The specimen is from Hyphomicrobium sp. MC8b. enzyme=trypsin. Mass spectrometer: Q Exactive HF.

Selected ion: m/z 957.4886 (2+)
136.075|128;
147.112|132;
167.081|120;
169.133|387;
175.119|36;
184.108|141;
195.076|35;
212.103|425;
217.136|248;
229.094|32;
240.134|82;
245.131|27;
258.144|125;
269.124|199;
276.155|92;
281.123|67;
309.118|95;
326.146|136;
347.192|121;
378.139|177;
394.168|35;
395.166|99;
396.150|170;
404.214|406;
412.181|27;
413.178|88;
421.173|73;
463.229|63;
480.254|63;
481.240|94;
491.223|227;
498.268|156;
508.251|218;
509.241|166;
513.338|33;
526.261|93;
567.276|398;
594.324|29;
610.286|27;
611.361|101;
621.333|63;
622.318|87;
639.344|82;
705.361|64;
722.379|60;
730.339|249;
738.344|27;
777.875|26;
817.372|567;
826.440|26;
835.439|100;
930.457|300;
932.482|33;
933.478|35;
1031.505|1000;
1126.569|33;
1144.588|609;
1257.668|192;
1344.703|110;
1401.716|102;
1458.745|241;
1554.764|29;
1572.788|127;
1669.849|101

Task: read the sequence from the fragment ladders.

The precursor appears at m/z 957.4886 with charge 2+; its neutral mass is 1912.963 Da.

The y-ion series, read from the C-terminus, with a start of 19.018 (water plus a proton):
y1 147.112: +128.094 = K
y2 276.155: +129.043 = E
y3 347.192: +71.037 = A
y4 404.214: +57.022 = G
y5 567.276: +163.062 = Y
y6 730.339: +163.063 = Y
y? 1144.588: +414.249 = an unresolved gap
y? 1257.668: +113.080 = L/I
y? 1344.703: +87.035 = S
y? 1401.716: +57.013 = G
y? 1458.745: +57.029 = G
y? 1572.788: +114.043 = N
y? 1669.849: +97.061 = P
From the last y ion to the whole peptide (MH+): 244.12 = possibly F + P, or L/I + M (order not shown)

These steps get as far as <gap 244.12>PNGGSL<gap 414.249>YYGAEK, leaving the gaps open. L stands for leucine or isoleucine, which have the same mass.

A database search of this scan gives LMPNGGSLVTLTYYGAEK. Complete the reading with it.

244.12 = LM (calculated 244.125)
414.249 = VTLT (calculated 414.248)
Calculated mass 1912.960 Da; observed 1912.963 Da.

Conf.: 0.99
Ions assigned:
y10 1144.588
y4 404.214
y5 567.276
y6 730.339
a2 217.136
y14 1458.745
internal-PNG 269.124
y11 1257.668
internal-PNGG 326.146
y1 147.112
imm Y 136.075
y15 1572.788
y2-H2O 258.144
y3 347.192
y12 1344.703
y13 1401.716
y16 1669.849
internal-PNGGSL 526.261
y2 276.155
internal-PNGGS 413.178
internal-YGAE 421.173
y10-H2O 1126.569
internal-NGG 229.094
y15-H2O 1554.764
b2 245.131